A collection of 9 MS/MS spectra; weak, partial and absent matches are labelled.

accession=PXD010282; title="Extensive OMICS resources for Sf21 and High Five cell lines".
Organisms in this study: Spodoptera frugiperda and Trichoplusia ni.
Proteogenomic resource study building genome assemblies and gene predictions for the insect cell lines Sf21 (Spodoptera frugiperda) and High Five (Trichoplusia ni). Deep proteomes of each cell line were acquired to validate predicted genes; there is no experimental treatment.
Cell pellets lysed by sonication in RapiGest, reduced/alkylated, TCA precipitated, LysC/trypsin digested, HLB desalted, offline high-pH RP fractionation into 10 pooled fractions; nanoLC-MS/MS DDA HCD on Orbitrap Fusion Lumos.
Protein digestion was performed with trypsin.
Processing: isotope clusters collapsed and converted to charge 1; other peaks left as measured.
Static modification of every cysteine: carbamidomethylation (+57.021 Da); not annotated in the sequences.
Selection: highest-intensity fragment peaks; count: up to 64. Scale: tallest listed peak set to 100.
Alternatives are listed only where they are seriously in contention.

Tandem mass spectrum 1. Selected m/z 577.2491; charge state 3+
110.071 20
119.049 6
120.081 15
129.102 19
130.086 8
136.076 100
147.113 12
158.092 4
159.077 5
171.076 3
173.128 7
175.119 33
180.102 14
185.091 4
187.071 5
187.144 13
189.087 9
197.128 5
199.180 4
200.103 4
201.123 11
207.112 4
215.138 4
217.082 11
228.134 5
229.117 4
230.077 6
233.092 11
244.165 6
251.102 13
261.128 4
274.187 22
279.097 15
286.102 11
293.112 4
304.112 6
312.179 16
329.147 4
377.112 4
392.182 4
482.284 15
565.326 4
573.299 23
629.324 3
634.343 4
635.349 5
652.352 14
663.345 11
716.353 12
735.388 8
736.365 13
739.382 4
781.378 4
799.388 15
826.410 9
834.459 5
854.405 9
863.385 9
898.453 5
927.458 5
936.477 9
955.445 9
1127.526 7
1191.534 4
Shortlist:
  YDLMNDVM(diox)SM(ox)GIHR, probability 0.60
  YDLM(ox)NDVM(diox)SMGIHR, probability 0.15
  YDLM(ox)NDVMSM(diox)GIHR, probability 0.15
Observed mass: 1728.725 Da
Annotation for the leading candidate: imm. H at 110.071 | imm. Y at 136.076 | y1-NH3 at 158.092 | y1 at 175.119 | a2 at 251.102 | b2 at 279.097 | y2 at 312.179 | NDV internal at 329.147 | b3 at 392.182 | y4 at 482.284 | y5-CH4SO at 565.326 | y5 at 629.324 | y6-CH4SO at 652.352 | y6 at 716.353

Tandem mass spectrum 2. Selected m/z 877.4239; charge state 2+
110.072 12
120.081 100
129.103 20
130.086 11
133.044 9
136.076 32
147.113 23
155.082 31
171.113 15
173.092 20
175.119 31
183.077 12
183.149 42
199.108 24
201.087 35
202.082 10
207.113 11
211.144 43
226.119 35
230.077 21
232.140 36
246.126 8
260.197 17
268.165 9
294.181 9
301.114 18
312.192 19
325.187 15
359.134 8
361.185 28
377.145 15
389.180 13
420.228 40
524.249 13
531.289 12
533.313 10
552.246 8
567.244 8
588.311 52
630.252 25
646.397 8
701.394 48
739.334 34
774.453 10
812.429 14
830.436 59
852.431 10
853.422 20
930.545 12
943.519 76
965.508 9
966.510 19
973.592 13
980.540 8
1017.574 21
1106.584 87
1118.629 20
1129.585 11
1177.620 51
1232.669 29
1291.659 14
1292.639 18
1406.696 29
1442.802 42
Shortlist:
  EAFN(deam)NAYLELGGLGER, probability 0.55
  EAFNN(deam)AYLELGGLGER, probability 0.40
Observed mass: 1752.833 Da
Annotation for the leading candidate: imm. F at 120.081 | imm. Y at 136.076 | LG internal at 171.113 | a2 at 173.092 | y1 at 175.119 | b2-H2O at 183.077 | b2 at 201.087 | N(deam)N-CO internal at 202.082 | N(deam)N internal at 230.077 | N(deam)NA internal at 301.114 | y3 at 361.185 | FN(deam)N internal at 377.145 | y5 at 531.289 | y6 at 588.311 | b6-H2O at 630.252 | y7 at 701.394 | y8-H2O at 812.429 | y8 at 830.436 | y9 at 943.519 | y10 at 1106.584 | y11 at 1177.620 | y12 at 1291.659 | y13 at 1406.696

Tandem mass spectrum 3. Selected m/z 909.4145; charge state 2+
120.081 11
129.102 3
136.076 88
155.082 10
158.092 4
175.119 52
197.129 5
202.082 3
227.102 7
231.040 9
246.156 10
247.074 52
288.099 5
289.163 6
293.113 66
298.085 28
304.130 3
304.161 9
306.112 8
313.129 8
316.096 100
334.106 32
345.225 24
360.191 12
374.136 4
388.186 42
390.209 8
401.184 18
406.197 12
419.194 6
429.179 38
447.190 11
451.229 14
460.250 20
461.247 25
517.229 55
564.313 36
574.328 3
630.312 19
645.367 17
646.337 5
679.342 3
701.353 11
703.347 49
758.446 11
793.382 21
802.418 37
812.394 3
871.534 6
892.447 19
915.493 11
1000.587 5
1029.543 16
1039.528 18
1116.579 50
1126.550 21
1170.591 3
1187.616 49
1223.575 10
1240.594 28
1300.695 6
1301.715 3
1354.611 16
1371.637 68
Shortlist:
  (fo)-AM(ox)SIMNSFVNDIFER, probability 0.90
Matched intensity: 43% | Bond coverage: 13 of 14 | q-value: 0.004 | Taxon: Spodoptera frugiperda | Observed mass: 1816.814 Da
Annotation: imm. F at 120.081 | y1-NH3 at 158.092 | y1 at 175.119 | NS internal at 202.082 | b2 at 247.074 | y2 at 304.161 | a3 at 306.112 | b3-H2O at 316.096 | b3 at 334.106 | a4 at 419.194 | b4-H2O at 429.179 | b4 at 447.190 | y3 at 451.229 | y4 at 564.313 | y5 at 679.342 | y6 at 793.382 | y7 at 892.447 | y8 at 1039.528 | y9 at 1126.550 | y10-NH3 at 1223.575 | y10 at 1240.594 | y11-NH3 at 1354.611 | y11 at 1371.637

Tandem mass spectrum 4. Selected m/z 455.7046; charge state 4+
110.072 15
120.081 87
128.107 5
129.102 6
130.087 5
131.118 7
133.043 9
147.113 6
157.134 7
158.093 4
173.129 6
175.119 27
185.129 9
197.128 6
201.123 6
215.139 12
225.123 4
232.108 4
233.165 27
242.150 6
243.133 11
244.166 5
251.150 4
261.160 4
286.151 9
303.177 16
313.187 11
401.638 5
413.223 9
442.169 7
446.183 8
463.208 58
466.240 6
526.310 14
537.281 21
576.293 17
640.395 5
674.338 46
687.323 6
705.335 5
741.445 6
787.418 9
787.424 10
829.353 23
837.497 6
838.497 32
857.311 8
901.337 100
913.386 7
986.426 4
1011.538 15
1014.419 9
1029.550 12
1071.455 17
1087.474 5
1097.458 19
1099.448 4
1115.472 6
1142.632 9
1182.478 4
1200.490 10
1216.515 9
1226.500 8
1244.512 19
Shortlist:
  VTQGFSGADLTEICQR and a calcium ion in place of two protons (+37.947 Da), position not fixed by the fragments, probability 0.90
Observed mass: 1818.789 Da
Annotation: imm. F at 120.081 | imm. C(cam) at 133.043 | y1-NH3 at 158.093 | a2 at 173.129 | y1 at 175.119 | LT-H2O internal at 197.128 | b2 at 201.123 | LT internal at 215.139 | EI-H2O internal at 225.123 | y3²⁺ at 232.108 | EI internal at 243.133 | y2-NH3 at 286.151 | y2 at 303.177 | y3-NH3 at 446.183 | y3 at 463.208 | y4 at 576.293 | y5-H2O at 687.323 | y5 at 705.335 | b9 at 901.337 | a10 at 986.426 | b10 at 1014.419 | a11 at 1087.474 | b11-H2O at 1097.458 | b11 at 1115.472 | y10-H2O at 1182.478 | y10 at 1200.490 | a12 at 1216.515 | b12-H2O at 1226.500 | b12 at 1244.512

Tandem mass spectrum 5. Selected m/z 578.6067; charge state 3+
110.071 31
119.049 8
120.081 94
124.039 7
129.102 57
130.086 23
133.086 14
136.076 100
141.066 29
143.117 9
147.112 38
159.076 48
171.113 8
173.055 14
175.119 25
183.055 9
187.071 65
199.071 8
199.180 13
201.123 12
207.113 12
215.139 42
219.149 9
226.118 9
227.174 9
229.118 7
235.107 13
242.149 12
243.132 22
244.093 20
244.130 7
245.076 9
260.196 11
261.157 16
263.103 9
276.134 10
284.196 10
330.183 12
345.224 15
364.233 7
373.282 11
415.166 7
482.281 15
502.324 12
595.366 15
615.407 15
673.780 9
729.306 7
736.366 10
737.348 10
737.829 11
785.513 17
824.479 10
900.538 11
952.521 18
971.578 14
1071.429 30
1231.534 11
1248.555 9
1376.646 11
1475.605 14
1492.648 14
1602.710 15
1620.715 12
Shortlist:
  IEDFVQSVDIAAFNK with a calcium ion in place of two protons (+37.947 Da) (unlocalised), probability 0.40
  none of these, probability 0.60
Observed mass: 1732.798 Da
Annotation: imm. F at 120.081 | y1-H2O at 129.102 | y1-NH3 at 130.086 | y1 at 147.112 | a2 at 215.139 | b2 at 243.132 | y2-NH3 at 244.130 | y2 at 261.157 | y13-NH3²⁺ at 737.829 | b9 at 1071.429 | y12 at 1376.646 | y14-H2O at 1602.710 | y14 at 1620.715

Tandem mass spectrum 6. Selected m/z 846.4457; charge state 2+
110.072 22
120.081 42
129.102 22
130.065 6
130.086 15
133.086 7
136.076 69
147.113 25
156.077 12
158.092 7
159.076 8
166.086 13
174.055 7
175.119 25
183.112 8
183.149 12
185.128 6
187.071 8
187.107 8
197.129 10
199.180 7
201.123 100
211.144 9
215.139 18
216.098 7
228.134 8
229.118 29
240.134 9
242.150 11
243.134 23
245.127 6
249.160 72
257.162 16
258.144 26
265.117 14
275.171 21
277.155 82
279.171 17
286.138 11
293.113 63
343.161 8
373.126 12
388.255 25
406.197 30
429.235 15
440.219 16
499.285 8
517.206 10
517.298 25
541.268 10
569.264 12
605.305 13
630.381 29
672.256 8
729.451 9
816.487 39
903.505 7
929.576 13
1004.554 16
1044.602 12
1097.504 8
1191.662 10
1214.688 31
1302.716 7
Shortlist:
  DLGGGTFDISVLEIQK, probability 0.99
Matched intensity: 40% | Bond coverage: 12 of 15 | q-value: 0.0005 | Observed mass: 1690.877 Da
Annotation: imm. F at 120.081 | y1-H2O at 129.102 | y1-NH3 at 130.086 | y1 at 147.113 | a2 at 201.123 | GGT internal at 216.098 | LGG internal at 228.134 | b2 at 229.118 | y2-H2O at 257.162 | a3 at 258.144 | y2 at 275.171 | b3 at 286.138 | b4 at 343.161 | y3 at 388.255 | SVLE internal at 429.235 | y4-H2O at 499.285 | y4 at 517.298 | y5 at 630.381 | y6 at 729.451 | y7 at 816.487 | y9 at 1044.602 | y10 at 1191.662

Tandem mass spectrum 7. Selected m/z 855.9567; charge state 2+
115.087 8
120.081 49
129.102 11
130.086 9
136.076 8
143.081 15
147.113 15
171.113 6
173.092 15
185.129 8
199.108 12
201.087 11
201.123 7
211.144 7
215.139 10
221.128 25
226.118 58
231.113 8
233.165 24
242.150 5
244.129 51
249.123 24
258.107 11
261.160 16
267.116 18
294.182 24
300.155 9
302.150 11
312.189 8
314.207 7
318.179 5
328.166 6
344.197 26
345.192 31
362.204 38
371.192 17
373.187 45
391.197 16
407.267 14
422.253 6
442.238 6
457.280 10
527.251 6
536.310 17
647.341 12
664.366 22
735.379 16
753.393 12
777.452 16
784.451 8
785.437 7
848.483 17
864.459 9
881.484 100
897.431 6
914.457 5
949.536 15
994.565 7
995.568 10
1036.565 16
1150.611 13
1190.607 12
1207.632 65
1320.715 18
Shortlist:
  AATFVGNTTAIQEIFK, probability 0.99
Matched intensity: 40% | Bond coverage: 11 of 15 | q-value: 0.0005 | Observed mass: 1709.899 Da
Annotation: a2 at 115.087 | imm. F at 120.081 | y1-H2O at 129.102 | y1-NH3 at 130.086 | b2 at 143.081 | y1 at 147.113 | b3-H2O at 226.118 | b3 at 244.129 | y2 at 294.182 | IQE internal at 371.192 | b4-H2O at 373.187 | b4 at 391.197 | y3 at 407.267 | y4 at 536.310 | y5-NH3 at 647.341 | y5 at 664.366 | y6 at 777.452 | y7 at 848.483 | y8 at 949.536 | y12 at 1320.715

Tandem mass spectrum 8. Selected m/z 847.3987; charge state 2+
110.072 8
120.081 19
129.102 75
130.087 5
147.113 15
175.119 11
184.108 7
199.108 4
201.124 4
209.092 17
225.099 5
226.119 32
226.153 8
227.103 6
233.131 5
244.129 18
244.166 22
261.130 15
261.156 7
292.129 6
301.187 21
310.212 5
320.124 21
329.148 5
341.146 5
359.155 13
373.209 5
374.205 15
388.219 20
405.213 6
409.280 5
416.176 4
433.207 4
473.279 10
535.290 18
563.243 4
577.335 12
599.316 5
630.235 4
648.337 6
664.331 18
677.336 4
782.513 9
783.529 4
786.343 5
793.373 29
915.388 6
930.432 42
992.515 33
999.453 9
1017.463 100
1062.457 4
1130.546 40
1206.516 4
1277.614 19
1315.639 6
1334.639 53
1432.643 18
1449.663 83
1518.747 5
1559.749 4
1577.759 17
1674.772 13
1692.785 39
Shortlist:
  DKN(deam)GFISHEEFSGPK with an M+1 precursor, probability 0.90
Matched intensity: 78% | Bond coverage: 14 of 14 | Observed mass: 1692.783 Da (M+1 peak)
Annotation: imm. H at 110.072 | imm. F at 120.081 | y1-H2O at 129.102 | y1-NH3 at 130.087 | y1 at 147.113 | IS internal at 201.124 | SH internal at 225.099 | b2-H2O at 226.119 | y2-H2O at 226.153 | b2-NH3 at 227.103 | b2 at 244.129 | y2 at 244.166 | FSG internal at 292.129 | y3 at 301.187 | N(deam)GF internal at 320.124 | b3-H2O at 341.146 | b3 at 359.155 | y4 at 388.219 | GFIS internal at 405.213 | b4 at 416.176 | N(deam)GFI internal at 433.207 | y5 at 535.290 | b5 at 563.243 | y6 at 664.331 | y7 at 793.373 | y8 at 930.432 | y9-H2O at 999.453 | y9 at 1017.463 | y10 at 1130.546 | y11 at 1277.614 | y12 at 1334.639 | y13-NH3 at 1432.643 | y13 at 1449.663 | y14-H2O at 1559.749 | y14 at 1577.759 | p at 1692.785

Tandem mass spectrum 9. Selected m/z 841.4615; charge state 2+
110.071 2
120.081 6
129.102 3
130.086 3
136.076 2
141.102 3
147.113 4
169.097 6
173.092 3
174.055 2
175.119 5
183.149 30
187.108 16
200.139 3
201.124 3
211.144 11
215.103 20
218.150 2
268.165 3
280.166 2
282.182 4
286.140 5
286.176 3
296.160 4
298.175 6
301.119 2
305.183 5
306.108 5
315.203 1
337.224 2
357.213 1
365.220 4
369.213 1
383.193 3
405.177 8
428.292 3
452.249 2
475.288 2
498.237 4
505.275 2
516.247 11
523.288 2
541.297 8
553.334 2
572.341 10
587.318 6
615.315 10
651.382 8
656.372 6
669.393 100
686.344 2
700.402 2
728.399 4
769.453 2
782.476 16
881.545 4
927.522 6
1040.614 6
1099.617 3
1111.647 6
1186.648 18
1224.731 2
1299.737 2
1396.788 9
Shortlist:
  DVAPISW(diox)VLPPGLSAK, probability 0.90
Matched intensity: 80% | Bond coverage: 13 of 15 | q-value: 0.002 | Observed mass: 1680.908 Da
Annotation: y1-H2O at 129.102 | y1-NH3 at 130.086 | AP-CO internal at 141.102 | y1 at 147.113 | AP internal at 169.097 | PI-CO internal at 183.149 | a2 at 187.108 | y2-H2O at 200.139 | y2-NH3 at 201.124 | PI internal at 211.144 | b2 at 215.103 | y2 at 218.150 | VAP internal at 268.165 | PIS-H2O internal at 280.166 | API internal at 282.182 | b3 at 286.140 | PIS internal at 298.175 | y3 at 305.183 | SW(diox) internal at 306.108 | LPPG internal at 365.220 | APIS internal at 369.213 | b4 at 383.193 | SW(diox)V internal at 405.177 | PPGLS internal at 452.249 | y5 at 475.288 | PISW(diox) internal at 516.247 | PPGLSA internal at 523.288 | y6 at 572.341 | PISW(diox)V internal at 615.315 | y7-H2O at 651.382 | y7 at 669.393 | PISW(diox)VL internal at 728.399 | y8 at 782.476 | y9 at 881.545 | y10 at 1099.617 | y11 at 1186.648 | y12 at 1299.737 | y13 at 1396.788